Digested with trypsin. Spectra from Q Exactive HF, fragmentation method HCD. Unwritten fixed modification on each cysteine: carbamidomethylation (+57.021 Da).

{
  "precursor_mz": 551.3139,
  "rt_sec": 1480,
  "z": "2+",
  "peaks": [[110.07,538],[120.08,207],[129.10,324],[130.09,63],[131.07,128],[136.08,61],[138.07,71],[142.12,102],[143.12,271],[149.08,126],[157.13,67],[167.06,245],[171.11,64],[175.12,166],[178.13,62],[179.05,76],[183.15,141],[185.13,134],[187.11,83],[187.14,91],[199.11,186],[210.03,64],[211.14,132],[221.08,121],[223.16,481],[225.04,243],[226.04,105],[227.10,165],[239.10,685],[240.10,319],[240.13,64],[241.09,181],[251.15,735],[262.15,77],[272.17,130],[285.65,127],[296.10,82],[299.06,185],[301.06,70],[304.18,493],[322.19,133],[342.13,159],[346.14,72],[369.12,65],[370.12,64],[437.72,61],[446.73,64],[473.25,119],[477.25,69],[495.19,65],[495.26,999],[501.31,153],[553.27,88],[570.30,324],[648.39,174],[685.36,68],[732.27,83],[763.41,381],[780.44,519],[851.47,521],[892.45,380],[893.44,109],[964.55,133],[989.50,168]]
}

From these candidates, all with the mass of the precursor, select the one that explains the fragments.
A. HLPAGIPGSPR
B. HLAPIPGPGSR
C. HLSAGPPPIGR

B (HLAPIPGPGSR).

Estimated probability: 0.99
Peak identities:
- y1+ +R, 175.12
- y2+ +S, 262.15
- y5+ +GPG, 473.25
- y6+ +P, 570.30
- y6++, 285.65
- y8+ +PI, 780.44
- y9+ +A, 851.47
- y10+ +L, 964.55
- b2+ +HL, 251.15
- b3+ +A, 322.19
- y6-NH3+, 553.27
- y8-NH3+, 763.41
- b3-H2O+, 304.18
- a2+, 223.16
- imm. H, 110.07